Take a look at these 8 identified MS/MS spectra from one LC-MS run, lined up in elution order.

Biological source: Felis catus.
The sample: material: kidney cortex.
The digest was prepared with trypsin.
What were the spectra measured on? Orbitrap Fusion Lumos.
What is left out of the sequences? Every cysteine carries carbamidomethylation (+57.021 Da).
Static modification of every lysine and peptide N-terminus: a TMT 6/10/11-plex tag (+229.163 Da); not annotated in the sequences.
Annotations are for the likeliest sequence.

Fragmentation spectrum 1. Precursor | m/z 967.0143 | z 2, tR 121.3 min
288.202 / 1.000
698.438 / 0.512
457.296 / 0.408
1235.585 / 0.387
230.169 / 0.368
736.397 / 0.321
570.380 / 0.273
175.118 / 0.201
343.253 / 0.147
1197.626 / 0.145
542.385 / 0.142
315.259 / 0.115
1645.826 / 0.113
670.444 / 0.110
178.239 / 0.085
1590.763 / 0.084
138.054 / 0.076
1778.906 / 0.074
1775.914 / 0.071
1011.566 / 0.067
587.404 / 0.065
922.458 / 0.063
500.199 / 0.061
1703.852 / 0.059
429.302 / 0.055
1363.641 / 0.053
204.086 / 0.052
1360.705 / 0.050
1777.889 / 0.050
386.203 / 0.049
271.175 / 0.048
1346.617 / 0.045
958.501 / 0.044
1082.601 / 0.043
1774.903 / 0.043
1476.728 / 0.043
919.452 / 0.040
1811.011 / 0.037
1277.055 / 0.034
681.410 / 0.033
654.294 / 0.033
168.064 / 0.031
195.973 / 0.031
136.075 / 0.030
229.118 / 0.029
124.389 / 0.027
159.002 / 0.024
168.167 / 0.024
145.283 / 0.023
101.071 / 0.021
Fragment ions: 175.118 (y1 +R), 288.202 (y2 +I), 736.397 (y6), 922.458 (y8 +AD), 1235.585 (y11 +PSE), 1363.641 (y12 +Q), 1476.728 (y13 +I), 1590.763 (y14 +N), 343.253 (b1 +L), 457.296 (b2 +N), 570.380 (b3 +I), 698.438 (b4 +Q), 1011.566 (b7 +PSE), 1082.601 (b8 +A), 1197.626 (b9 +D), 1645.826 (b13), 271.175 (y2-NH3), 386.203 (y3-NH3), 1346.617 (y12-NH3), 681.410 (b4-NH3), 315.259 (a1), 429.302 (a2), 542.385 (a3), 670.444 (a4), 958.501 (precursor-NH3(2+)), 229.118 (int(DI)), 500.199 (int(PSEAD)), 101.071 (imm Q), 136.075 (imm Y), 230.169 (tag ion)
Proposed peptide: LNIQPSEADYAVDIR 99%
Theoretical neutral mass: 1932.0155 Da; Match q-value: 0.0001; From protein: UDP-glucose glycoprotein glucosyltransferase 1 (UGGT1, A0ABI7YAP5); Organism: Felis catus; Precursor neutral mass: 1932.014 Da

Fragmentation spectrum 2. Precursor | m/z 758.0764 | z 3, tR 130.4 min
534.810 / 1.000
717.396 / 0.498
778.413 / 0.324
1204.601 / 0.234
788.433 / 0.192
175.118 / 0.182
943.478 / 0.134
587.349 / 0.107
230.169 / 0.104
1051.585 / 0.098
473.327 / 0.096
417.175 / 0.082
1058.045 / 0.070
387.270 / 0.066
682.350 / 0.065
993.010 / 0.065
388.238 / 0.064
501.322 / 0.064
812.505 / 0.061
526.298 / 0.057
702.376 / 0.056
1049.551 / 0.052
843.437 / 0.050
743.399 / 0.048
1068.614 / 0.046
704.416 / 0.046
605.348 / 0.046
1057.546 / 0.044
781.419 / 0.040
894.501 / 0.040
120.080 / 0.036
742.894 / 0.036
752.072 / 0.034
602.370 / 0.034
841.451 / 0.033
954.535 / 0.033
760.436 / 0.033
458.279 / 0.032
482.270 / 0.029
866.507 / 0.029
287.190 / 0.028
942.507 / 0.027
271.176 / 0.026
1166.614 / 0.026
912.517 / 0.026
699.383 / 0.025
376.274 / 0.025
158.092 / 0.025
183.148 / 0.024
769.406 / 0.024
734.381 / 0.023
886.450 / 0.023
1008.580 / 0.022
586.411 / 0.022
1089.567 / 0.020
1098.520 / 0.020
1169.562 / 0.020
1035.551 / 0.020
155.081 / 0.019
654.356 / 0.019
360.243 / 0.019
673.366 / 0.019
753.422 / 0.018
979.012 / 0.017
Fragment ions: 175.118 (y1 +R), 387.270 (y3 +VL), 587.349 (y5 +AE), 702.376 (y6 +D), 1068.614 (y9 +PLR), 534.810 (y9(2+)), 742.894 (y13(2+)), 778.413 (y14(2+) +A), 886.450 (y16(2+) +TD), 287.190 (b1 +G), 388.238 (b2 +T), 501.322 (b3 +I), 602.370 (b4 +T), 717.396 (b5 +D), 788.433 (b6 +A), 942.507 (b8 +PG), 1089.567 (b9 +F), 1204.601 (b10 +D), 843.437 (b14(2+)), 943.478 (b16(2+) +AE), 993.010 (b17(2+) +V), 1049.551 (b18(2+) +L), 158.092 (y1-NH3), 271.176 (y2-NH3), 841.451 (y7-NH3), 954.535 (y8-NH3), 1051.585 (y9-NH3), 526.298 (y9-NH3(2+)), 1166.614 (y10-NH3), 734.381 (y13-NH3(2+)), 769.406 (y14-H2O(2+)), 699.383 (b5-H2O), 360.243 (a2), 473.327 (a3), 760.436 (a6), 752.072 (precursor-H2O(3+)), 155.081 (int(PG)), 417.175 (int(PGFD)), 482.270 (int(DPLR)), 682.350 (int(PLRDAE)), 120.080 (imm F), 230.169 (tag ion), 743.399 (y13(2+) 13C)
Proposed peptide: GTITDAPGFDPLRDAEVLR 99%
Theoretical neutral mass: 2271.2062 Da; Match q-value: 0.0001; From protein: Annexin (ANXA11, A0ABI7Z3U0); Organism: Felis catus; Precursor neutral mass: 2271.207 Da

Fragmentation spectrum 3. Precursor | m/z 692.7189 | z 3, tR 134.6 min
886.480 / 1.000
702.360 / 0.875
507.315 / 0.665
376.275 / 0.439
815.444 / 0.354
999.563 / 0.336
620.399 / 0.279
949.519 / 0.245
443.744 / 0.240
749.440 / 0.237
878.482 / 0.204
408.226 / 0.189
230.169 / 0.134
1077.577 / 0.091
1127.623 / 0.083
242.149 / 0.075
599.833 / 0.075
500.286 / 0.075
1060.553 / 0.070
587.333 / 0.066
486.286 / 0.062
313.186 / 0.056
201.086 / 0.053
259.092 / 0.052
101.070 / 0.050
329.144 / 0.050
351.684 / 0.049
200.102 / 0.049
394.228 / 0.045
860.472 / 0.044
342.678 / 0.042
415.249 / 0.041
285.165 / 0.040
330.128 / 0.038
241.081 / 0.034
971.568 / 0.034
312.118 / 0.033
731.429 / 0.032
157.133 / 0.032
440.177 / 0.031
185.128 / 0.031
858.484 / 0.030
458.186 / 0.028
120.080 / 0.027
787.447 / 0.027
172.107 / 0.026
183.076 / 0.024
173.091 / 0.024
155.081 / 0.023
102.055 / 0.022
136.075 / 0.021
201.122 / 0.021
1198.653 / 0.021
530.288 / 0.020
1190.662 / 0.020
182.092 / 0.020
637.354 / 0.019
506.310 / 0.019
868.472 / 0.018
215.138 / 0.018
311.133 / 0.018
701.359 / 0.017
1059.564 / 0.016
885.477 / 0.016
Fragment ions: 376.275 (y1 +K), 507.315 (y2 +M), 620.399 (y3 +I), 749.440 (y4 +E), 878.482 (y5 +E), 949.519 (y6 +A), 1077.577 (y7 +Q), 1190.662 (y8 +I), 415.249 (b2 +GQ), 486.286 (b3 +A), 587.333 (b4 +T), 702.360 (b5 +D), 815.444 (b6 +I), 886.480 (b7 +A), 999.563 (b8 +I), 1127.623 (b9 +Q), 1198.653 (b10 +A), 731.429 (y4-H2O), 860.472 (y5-H2O), 1059.564 (y7-H2O), 1060.553 (y7-NH3), 530.288 (y7-H2O(2+)), 868.472 (b7-H2O), 787.447 (a6), 858.484 (a7), 971.568 (a8), 155.081 (int(AT-H2O)), 157.133 (int(IA-CO)), 172.107 (int(QA-CO)), 173.091 (int(AT)), 183.076 (int(AE-H2O)), 185.128 (int(IA)), 200.102 (int(QA)), 201.086 (int(AE)), 241.081 (int(EE-H2O)), 242.149 (int(IQ)), 259.092 (int(EE)), 311.133 (int(QAE-H2O)), 312.118 (int(AEE-H2O)), 313.186 (int(AIQ)), 329.144 (int(QAE)), 330.128 (int(AEE)), 458.186 (int(QAEE)), 101.070 (imm Q), 102.055 (imm E), 230.169 (tag ion)
Proposed peptide: GQATDIAIQAEEIMK 99%
Theoretical neutral mass: 2075.1338 Da; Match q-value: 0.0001; From protein: ATP-dependent Clp protease proteolytic subunit (CLPP, A0ABI8ASE6); Organism: Felis catus; Precursor neutral mass: 2075.135 Da

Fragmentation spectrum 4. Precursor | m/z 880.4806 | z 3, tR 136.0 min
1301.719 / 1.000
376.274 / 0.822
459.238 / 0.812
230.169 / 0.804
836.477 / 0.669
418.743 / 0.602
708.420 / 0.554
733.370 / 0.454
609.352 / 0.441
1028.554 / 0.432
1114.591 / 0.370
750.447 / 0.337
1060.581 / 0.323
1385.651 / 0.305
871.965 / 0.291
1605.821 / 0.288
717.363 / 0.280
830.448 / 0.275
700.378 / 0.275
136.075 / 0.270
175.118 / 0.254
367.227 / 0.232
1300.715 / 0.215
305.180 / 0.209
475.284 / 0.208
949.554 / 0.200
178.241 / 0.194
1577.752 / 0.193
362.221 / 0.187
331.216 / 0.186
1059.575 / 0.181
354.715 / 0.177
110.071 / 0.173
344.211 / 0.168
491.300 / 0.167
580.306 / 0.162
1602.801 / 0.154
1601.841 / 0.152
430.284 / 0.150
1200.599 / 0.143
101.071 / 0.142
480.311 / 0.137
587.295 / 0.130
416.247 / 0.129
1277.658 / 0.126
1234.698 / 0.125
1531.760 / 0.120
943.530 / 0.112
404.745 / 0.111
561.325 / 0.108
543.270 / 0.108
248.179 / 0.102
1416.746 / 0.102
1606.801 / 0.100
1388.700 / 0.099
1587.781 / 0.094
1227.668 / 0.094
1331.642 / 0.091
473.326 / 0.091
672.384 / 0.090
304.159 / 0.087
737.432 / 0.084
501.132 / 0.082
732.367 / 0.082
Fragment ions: 175.118 (y1 +R), 304.159 (y2 +E), 580.306 (y4 +LY), 717.363 (y5 +H), 830.448 (y6 +L), 943.530 (y7 +I), 1114.591 (y9 +GN), 1277.658 (y10 +Y), 1577.752 (y13 +GDQ), 367.227 (b1 +H), 480.311 (b2 +I), 609.352 (b3 +E), 305.180 (b3(2+)), 708.420 (b4 +V), 354.715 (b4(2+)), 836.477 (b5 +Q), 418.743 (b5(2+)), 949.554 (b6 +I), 475.284 (b6(2+)), 1234.698 (b9 +LGD), 1388.700 (y11-NH3), 101.071 (imm Q), 110.071 (imm H), 136.075 (imm Y), 230.169 (tag ion)
Proposed peptide: HIEVQILGDQYGNILHLYER 90%
Theoretical neutral mass: 2638.4070 Da; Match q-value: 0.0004; From protein: pyruvate carboxylase (PC, A0ABI8ASF2); Organism: Felis catus; Precursor neutral mass: 2638.420 Da
Likely interfering peptide: TVMGDFGSFVDK (2+), giving 376.274 (y1), 430.284 (b2), 491.300 (y2), 561.325 (b3), 733.370 (b5), 737.432 (y4), 1028.554 (y7), 1200.599 (y9), 1331.642 (y10), 1385.651 (b11)

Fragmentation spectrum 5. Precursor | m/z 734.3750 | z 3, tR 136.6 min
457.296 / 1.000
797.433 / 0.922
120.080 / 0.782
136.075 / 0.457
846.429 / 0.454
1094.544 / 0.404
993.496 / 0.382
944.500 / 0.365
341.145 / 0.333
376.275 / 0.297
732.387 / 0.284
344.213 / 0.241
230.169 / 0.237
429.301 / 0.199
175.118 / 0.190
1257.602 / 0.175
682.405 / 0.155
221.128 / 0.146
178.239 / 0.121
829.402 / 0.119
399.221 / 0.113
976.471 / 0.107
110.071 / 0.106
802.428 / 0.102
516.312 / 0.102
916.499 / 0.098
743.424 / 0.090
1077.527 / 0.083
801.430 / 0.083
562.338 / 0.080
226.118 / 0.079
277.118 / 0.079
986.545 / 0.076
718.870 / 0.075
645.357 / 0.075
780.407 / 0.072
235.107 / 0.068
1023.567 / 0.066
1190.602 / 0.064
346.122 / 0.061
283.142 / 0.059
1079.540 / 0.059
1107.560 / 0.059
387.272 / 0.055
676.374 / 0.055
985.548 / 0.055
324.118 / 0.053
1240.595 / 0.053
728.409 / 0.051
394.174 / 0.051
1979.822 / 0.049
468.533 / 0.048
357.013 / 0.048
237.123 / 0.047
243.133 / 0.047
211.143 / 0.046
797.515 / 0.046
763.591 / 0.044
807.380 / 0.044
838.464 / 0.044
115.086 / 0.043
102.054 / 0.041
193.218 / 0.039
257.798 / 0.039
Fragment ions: 175.118 (y1 +R), 387.272 (y3 +IV), 516.312 (y4 +E), 645.357 (y5 +E), 732.387 (y6 +S), 846.429 (y7 +N), 993.496 (y8 +F), 1094.544 (y9 +T), 1257.602 (y10 +Y), 344.213 (b1 +N), 457.296 (b2 +I), 682.405 (b4 +PQ), 797.433 (b5 +D), 944.500 (b6 +F), 1107.560 (b7 +Y), 829.402 (y7-NH3), 976.471 (y8-NH3), 1077.527 (y9-NH3), 780.407 (b5-NH3), 1190.602 (b8-H2O), 429.301 (a2), 211.143 (int(IP)), 226.118 (int(PQ)), 243.133 (int(EI)), 341.145 (int(PQD)), 346.122 (int(SEE)), 102.054 (imm E), 120.080 (imm F), 136.075 (imm Y), 230.169 (tag ion)
Proposed peptide: NIPQDFYTFNSEEIVR 99%
Theoretical neutral mass: 2200.1003 Da; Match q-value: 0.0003; From protein: Ectonucleotide pyrophosphatase/phosphodiesterase family member 3 (ENPP3, A0ABI7XG65); Organism: Felis catus; Precursor neutral mass: 2200.103 Da

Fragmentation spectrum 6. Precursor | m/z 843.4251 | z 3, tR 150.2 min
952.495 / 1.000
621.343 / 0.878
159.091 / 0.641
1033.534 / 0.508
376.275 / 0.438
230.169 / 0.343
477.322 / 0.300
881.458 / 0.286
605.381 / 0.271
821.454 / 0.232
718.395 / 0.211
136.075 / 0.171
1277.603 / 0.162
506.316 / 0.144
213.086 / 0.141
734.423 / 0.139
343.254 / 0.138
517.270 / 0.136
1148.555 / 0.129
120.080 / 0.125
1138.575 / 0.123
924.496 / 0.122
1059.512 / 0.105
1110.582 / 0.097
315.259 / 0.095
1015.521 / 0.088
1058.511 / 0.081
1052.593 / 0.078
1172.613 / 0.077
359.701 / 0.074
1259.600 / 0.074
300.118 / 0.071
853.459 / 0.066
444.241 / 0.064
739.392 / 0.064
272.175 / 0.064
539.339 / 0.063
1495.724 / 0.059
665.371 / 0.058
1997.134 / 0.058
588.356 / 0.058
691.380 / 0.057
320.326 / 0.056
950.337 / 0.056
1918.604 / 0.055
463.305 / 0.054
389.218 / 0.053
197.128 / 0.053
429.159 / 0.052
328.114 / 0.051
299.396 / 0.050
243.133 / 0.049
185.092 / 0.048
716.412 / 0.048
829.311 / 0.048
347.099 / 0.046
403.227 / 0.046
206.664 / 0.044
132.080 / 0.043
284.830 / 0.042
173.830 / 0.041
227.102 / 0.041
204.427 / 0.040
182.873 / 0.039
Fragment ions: 376.275 (y1 +K), 477.322 (y2 +T), 605.381 (y3 +Q), 734.423 (y4 +E), 821.454 (y5 +S), 1033.534 (y7 +PD), 517.270 (y7(2+)), 1148.555 (y8 +D), 1277.603 (y9 +E), 343.254 (b1 +I), 506.316 (b2 +Y), 621.343 (b3 +D), 718.395 (b4 +P), 881.458 (b5 +Y), 952.495 (b6 +A), 1138.575 (b7 +W), 1495.724 (b10 +LED), 588.356 (y3-NH3), 716.412 (y4-H2O), 1015.521 (y7-H2O), 1259.600 (y9-H2O), 315.259 (a1), 853.459 (a5), 924.496 (a6), 1110.582 (a7), 185.092 (int(DP-CO)), 213.086 (int(DP)), 243.133 (int(LE)), 300.118 (int(PDS)), 328.114 (int(DPD)), 429.159 (int(PDSE)), 136.075 (imm Y), 159.091 (imm W), 230.169 (tag ion)
Proposed peptide: IYDPYAWLEDPDSEQTK 99%
Theoretical neutral mass: 2527.2524 Da; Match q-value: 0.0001; From protein: Prolyl endopeptidase (PREP, A0ABI7VX42); Organism: Felis catus; Precursor neutral mass: 2527.253 Da

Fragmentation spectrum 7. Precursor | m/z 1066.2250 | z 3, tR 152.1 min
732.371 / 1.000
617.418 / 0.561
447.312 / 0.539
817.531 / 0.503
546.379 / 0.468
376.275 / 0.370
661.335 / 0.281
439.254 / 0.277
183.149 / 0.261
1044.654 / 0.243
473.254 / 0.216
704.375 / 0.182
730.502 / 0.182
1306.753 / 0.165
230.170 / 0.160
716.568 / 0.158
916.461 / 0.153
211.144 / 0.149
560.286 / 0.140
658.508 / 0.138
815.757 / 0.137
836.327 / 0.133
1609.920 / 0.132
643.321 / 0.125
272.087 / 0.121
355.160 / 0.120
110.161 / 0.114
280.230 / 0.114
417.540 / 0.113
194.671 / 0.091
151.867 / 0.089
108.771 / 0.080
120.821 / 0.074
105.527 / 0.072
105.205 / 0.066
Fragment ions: 376.275 (y1 +K), 447.312 (y2 +A), 546.379 (y3 +V), 617.418 (y4 +A), 730.502 (y5 +L), 817.531 (y6 +S), 1044.654 (y8 +NI), 1306.753 (y10 +DF), 473.254 (b2 +QD), 560.286 (b3 +S), 661.335 (b4 +T), 732.371 (b5 +A), 916.461 (b7 +PS), 643.321 (b4-H2O), 704.375 (a5), 183.149 (int(PI-CO)), 211.144 (int(PI)), 439.254 (int(DPIL)), 230.170 (tag ion)
Proposed peptide: QDSTAPSSTSSSSDPILDFNISLAVAK 99%
Theoretical neutral mass: 3195.6553 Da; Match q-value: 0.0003; From protein: Na(+)/H(+) exchange regulatory cofactor NHE-RF (SLC9A3R1, A0ABI8AF27); Organism: Felis catus; Precursor neutral mass: 3195.653 Da

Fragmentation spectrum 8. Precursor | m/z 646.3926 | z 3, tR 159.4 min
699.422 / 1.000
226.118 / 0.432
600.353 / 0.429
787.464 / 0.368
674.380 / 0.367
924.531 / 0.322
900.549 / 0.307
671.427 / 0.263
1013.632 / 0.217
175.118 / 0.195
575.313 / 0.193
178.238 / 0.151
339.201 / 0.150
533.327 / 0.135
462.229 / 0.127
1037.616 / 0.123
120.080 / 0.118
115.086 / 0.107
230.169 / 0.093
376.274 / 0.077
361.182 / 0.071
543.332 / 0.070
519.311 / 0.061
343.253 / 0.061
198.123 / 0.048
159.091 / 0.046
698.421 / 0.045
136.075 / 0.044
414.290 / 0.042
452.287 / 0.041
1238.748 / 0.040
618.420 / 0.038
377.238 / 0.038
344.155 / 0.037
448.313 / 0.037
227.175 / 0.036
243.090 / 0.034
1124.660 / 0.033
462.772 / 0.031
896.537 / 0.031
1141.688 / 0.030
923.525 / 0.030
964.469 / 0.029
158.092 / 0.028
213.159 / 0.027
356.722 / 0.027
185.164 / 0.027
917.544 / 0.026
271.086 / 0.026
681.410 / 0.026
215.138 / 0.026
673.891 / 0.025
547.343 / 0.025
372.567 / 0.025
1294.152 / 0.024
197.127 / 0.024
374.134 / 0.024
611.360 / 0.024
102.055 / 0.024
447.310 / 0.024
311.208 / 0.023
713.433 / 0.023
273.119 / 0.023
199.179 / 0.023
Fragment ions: 175.118 (y1 +R), 361.182 (y3 +AD), 462.229 (y4 +T), 575.313 (y5 +L), 674.380 (y6 +V), 787.464 (y7 +I), 900.549 (y8 +L), 1013.632 (y9 +L), 1141.688 (y10 +Q), 1238.748 (y11 +P), 343.253 (b1 +I), 414.290 (b2 +A), 543.332 (b3 +E), 600.353 (b4 +G), 699.422 (b5 +V), 924.531 (b7 +PQ), 1037.616 (b8 +L), 158.092 (y1-NH3), 273.119 (y2-NH3), 344.155 (y3-NH3), 1124.660 (y10-NH3), 611.360 (y11-NH3(2+)), 681.410 (b5-H2O), 671.427 (a5), 896.537 (a7), 185.164 (int(IV-CO)), 197.127 (int(VP)), 198.123 (int(PQ-CO)), 199.179 (int(LL-CO)), 213.159 (int(IV)), 215.138 (int(LT)), 226.118 (int(PQ)), 227.175 (int(LL)), 339.201 (int(PQL)), 452.287 (int(PQLL)), 102.055 (imm E), 230.169 (tag ion)
Proposed peptide: IAEGVPQLLIVLTADR 99%
Theoretical neutral mass: 1936.1560 Da; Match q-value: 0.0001; From protein: Collagen type VI alpha 3 chain (COL6A3, A0ABI7X184); Organism: Felis catus; Precursor neutral mass: 1936.156 Da